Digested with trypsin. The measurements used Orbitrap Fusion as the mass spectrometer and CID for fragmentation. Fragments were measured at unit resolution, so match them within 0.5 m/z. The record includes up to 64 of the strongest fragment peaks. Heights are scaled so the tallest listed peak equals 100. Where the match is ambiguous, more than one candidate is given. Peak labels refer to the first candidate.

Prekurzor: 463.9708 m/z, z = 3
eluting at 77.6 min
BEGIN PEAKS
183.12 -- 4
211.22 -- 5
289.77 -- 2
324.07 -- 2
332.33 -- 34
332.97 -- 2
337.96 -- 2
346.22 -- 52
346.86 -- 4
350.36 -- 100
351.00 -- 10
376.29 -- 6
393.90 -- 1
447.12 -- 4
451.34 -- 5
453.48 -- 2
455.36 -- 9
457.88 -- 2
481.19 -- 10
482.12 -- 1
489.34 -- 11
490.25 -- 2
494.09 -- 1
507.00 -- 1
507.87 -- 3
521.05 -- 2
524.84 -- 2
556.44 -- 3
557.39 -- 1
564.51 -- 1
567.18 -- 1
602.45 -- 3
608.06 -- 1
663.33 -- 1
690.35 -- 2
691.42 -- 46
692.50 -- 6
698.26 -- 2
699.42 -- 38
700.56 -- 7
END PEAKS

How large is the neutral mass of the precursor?
First m/z − 1.00728, then × 3: 1388.891 Da.

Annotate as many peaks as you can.
y1 +K[+229.1629] 376.29, y2 +L 489.34, y3 +L 602.45, y4 +P 699.42, y4(2+) 350.36, y6(2+) +PL 455.36, b2 +[+229.1629]-NH 481.19, b3(2+) +P 289.77, b4 +L 691.42, b4(2+) 346.22, b6(2+) +PL 451.34, b7(2+) +L 507.87, b2 iso1 482.12, y2 iso1 490.25, b4 iso1 692.50, y4 iso1 700.56

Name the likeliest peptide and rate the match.
[+229.1629]-NHPLPLLK[+229.1629]
Match confidence: high
Alternatives: none in contention

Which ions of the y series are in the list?
y1, y2, y3, y4 and y6.

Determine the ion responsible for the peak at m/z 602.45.
m/z 602.45 is assigned as y3, that is, the last 3 residues (LLK), charge 1+.